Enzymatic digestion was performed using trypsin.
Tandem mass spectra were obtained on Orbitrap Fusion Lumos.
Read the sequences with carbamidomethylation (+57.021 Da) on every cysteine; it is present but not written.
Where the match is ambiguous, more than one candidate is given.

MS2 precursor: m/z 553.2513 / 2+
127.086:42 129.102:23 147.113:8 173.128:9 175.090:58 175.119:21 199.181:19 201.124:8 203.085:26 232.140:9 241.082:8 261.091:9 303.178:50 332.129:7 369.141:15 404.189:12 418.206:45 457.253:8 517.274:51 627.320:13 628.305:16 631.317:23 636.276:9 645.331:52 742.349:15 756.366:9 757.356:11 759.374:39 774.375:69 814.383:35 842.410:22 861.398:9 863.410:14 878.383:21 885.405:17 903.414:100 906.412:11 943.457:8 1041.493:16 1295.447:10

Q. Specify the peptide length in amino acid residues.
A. The peptide has 10 residues.

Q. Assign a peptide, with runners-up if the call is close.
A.
1) AMEEQVDAGR 99%

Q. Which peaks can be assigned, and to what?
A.
175.09,a2
175.12,y1
203.09,b2
232.14,y2
261.09,internal-ME
303.18,y3
332.13,b3
418.21,y4
517.27,y5
627.32,y6-H2O
628.31,y6-NH3
645.33,y6
756.37,y7-H2O
774.38,y7
885.41,y8-H2O
903.41,y8
Likely also present: VTM[Oxidation]QNLNDR (2+, m/z 553.77): b2 201.12, y3 404.19, y5 631.32, y6 759.37, y7 906.41